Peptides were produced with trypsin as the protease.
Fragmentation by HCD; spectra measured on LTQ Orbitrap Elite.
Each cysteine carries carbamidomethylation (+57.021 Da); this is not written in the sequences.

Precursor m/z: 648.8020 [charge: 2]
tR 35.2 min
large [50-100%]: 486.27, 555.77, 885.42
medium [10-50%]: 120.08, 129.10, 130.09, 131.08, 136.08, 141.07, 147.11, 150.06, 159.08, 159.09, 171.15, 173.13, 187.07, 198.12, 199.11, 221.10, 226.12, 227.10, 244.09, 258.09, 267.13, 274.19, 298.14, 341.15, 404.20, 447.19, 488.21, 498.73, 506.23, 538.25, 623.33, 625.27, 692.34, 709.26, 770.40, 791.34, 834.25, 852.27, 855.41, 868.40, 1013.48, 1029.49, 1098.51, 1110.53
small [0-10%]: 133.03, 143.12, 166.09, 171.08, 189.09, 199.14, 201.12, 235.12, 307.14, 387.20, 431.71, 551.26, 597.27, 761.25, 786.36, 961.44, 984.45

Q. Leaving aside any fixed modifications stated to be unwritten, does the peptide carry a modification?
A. No.

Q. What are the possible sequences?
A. DAPQDFHPDRV [0.99]

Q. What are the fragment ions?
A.
F immonium: 120.08
a2+: 159.08
b2+: 187.07
y2+: 274.19
internal PQD: 341.15
y4+: 486.27
internal PQDF: 488.21
y8-NH3++: 498.73
y9++: 555.77
y5+: 623.33
internal PQDFH: 625.27
y6+: 770.40
y7-NH3+: 868.40
y7+: 885.42
y8+: 1013.48
y9+: 1110.53

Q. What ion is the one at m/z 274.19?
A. m/z 274.19 corresponds to y2+, i.e. the last 2 residues (RV), charge 1+.

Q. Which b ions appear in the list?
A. b2.

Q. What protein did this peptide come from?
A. Filamin-A (FLNA, P21333), residues 665 to 675.